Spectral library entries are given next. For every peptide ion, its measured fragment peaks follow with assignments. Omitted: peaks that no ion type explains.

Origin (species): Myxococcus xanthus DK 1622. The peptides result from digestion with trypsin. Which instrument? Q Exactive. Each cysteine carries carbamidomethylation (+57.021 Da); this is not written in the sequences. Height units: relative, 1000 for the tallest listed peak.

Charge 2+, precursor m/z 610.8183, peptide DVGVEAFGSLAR
86.10=374 [imm. L/I]
88.04=40 [a1]
102.06=48 [imm. E]
120.08=124 [imm. F]
129.10=454 [internal VG-CO]
157.10=186 [internal VG]
157.11=22 [y1-H2O]
158.09=24 [y1-NH3]
175.12=184 [y1]
187.11=1000 [a2]
201.12=56 [internal SL]
215.10=533 [b2]
229.12=56 [internal VE]
246.16=18 [y2]
272.12=779 [b3]
286.14=87 [internal GVE]
325.68=18 [y6(2+)]
343.20=148 [a4]
357.18=50 [internal GVEA]
359.24=26 [y3]
371.19=77 [b4]
446.27=53 [y4]
500.24=25 [b5]
503.29=376 [y5]
650.36=427 [y6]
721.40=523 [y7]
850.44=919 [y8]
949.52=88 [y9]
1006.53=533 [y10]
Match confidence: 0.99

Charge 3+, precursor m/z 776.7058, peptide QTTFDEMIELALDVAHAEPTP
171.11=446 [internal VA]
185.13=110 [internal LA]
199.11=1000 [y2-H2O]
202.12=124 [a2]
209.10=209 [internal AH]
212.10=132 [b2-H2O]
215.14=108 [internal IE-CO]
217.12=245 [y2]
227.10=282 [internal EP]
230.11=379 [b2]
243.13=269 [internal IE]
245.08=161 [internal DE]
296.16=244 [y3-H2O]
313.15=164 [b3-H2O]
314.17=524 [y3]
320.14=114 [internal HAE-H2O]
338.15=257 [internal HAE]
364.15=183 [internal TFD]
376.12=168 [internal DEM]
392.14=136 [internal FDE]
409.18=268 [internal AHAE]
461.20=217 [b4-NH3]
575.25=194 [b5-H2O]
576.23=340 [b5-NH3]
704.28=210 [b6-H2O]
705.27=492 [b6-NH3]
722.29=227 [b6]
835.33=345 [b7-H2O]
836.32=287 [b7-NH3]
853.34=385 [b7]
918.43=115 [y9-H2O]
934.45=182 [b17-H2O(2+)]
936.44=226 [y9]
948.41=174 [b8-H2O]
949.41=205 [b8-H2O M+1]
966.42=157 [b8]
998.97=149 [b18-H2O(2+)]
1031.51=161 [y10-H2O]
1049.53=554 [y10]
1077.45=318 [b9-H2O]
1095.47=362 [b9]
1120.56=160 [y11]
Match confidence: 0.99

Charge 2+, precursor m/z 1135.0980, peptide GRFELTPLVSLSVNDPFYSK
197.10=19 [b2-NH3]
211.15=21 [internal PL]
214.13=28 [b2]
216.13=32 [y2-H2O]
217.13=113 [internal PF-CO]
234.14=228 [y2]
245.13=190 [internal PF]
397.21=296 [y3]
408.19=142 [internal PFY]
490.24=63 [b4]
495.23=70 [internal PFYS]
541.81=18 [b10-H2O(2+)]
544.28=24 [y4]
603.33=22 [b5]
623.33=62 [y5-H2O]
641.33=1000 [y5]
650.87=18 [b12(2+)]
676.38=20 [a6]
686.36=25 [b6-H2O]
687.36=21 [b6-NH3]
704.37=162 [b6]
756.36=53 [y6]
870.41=66 [y7]
914.50=106 [b8]
985.59=91 [a9]
1013.58=195 [b9]
1056.50=60 [y9]
1126.10=65 [precursor-H2O(2+)]
1213.70=103 [b11]
1256.63=112 [y11]
1300.74=72 [b12]
1371.81=66 [a13]
1399.80=66 [b13]
1513.83=85 [b14]
1565.82=73 [y14]
1611.85=59 [b15-NH3]
1628.87=930 [b15]
1873.00=72 [b17]
2036.07=60 [b18]
Match confidence: 0.99

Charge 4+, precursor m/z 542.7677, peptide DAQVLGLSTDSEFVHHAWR
159.08=1000 [a2]
159.09=184 [imm. W]
171.08=179 [internal ST-H2O]
171.11=287 [internal LG]
173.13=153 [internal LS-CO]
175.12=784 [y1]
183.11=211 [internal LS-H2O]
185.16=308 [internal VL-CO]
187.07=567 [b2]
189.09=196 [internal ST]
200.10=151 [internal AQ]
200.14=199 [internal QV-CO]
201.12=372 [internal LS]
213.16=148 [internal VL]
217.08=287 [internal TD]
219.15=593 [internal FV-CO]
228.13=149 [internal QV]
247.14=210 [internal FV]
299.17=139 [internal AQV]
315.13=658 [b3]
353.68=381 [y5(2+)]
361.20=216 [y2]
414.20=189 [b4]
432.24=479 [y3]
476.75=336 [y7(2+)]
532.26=157 [y8-H2O(2+)]
569.30=835 [y4]
584.31=261 [b6]
584.79=751 [y9(2+)]
642.29=546 [y10(2+)]
692.82=321 [y11(2+)]
706.35=922 [y5]
736.34=533 [y12(2+)]
805.42=346 [y6]
821.39=150 [y14(2+)]
952.49=376 [y7]
Match confidence: 0.99